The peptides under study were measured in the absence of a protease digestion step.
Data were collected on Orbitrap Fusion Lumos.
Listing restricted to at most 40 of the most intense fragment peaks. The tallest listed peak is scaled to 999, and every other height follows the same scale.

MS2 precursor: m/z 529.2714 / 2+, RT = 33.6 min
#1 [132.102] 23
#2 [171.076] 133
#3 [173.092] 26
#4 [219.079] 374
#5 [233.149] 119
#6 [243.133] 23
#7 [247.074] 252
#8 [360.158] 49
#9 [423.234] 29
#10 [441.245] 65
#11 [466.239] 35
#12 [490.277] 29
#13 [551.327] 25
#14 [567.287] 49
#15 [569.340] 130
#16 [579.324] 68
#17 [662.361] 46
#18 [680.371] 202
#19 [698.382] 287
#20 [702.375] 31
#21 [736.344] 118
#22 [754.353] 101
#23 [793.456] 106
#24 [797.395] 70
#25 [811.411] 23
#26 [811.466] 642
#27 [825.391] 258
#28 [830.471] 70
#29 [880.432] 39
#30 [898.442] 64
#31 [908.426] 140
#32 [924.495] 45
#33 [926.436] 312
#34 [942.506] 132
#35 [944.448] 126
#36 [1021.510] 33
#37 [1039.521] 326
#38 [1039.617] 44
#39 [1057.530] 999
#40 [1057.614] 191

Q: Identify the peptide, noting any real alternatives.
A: DMLEKHATL
P(correct): 99%

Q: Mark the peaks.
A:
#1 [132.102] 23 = y1+
#2 [171.076] 133 = ?
#3 [173.092] 26 = int. AT
#4 [219.079] 374 = a2+
#5 [233.149] 119 = y2+
#6 [243.133] 23 = int. LE
#7 [247.074] 252 = b2+
#8 [360.158] 49 = b3+
#9 [423.234] 29 = y4-H2O+
#10 [441.245] 65 = y4+
#11 [466.239] 35 = int. EKHA
#12 [490.277] 29 = ?
#13 [551.327] 25 = y5-H2O+
#14 [567.287] 49 = ?
#15 [569.340] 130 = y5+
#16 [579.324] 68 = ?
#17 [662.361] 46 = ?
#18 [680.371] 202 = y6-H2O+
#19 [698.382] 287 = y6+
#20 [702.375] 31 = ?
#21 [736.344] 118 = b6-H2O+
#22 [754.353] 101 = b6+
#23 [793.456] 106 = y7-H2O+
#24 [797.395] 70 = a7+
#25 [811.411] 23 = ?
#26 [811.466] 642 = y7+
#27 [825.391] 258 = b7+
#28 [830.471] 70 = ?
#29 [880.432] 39 = ?
#30 [898.442] 64 = a8+
#31 [908.426] 140 = b8-H2O+
#32 [924.495] 45 = y8-H2O+
#33 [926.436] 312 = b8+
#34 [942.506] 132 = y8+
#35 [944.448] 126 = ?
#36 [1021.510] 33 = ?
#37 [1039.521] 326 = ?
#38 [1039.617] 44 = ?
#39 [1057.530] 999 = precursor+
#40 [1057.614] 191 = ?

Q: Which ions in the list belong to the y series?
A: y1, y2, y4, y5, y6, y7 and y8.

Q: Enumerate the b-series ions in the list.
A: b2, b3, b6, b7 and b8.

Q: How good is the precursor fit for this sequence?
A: +0.8 ppm, based on a calculated m/z of 529.2710.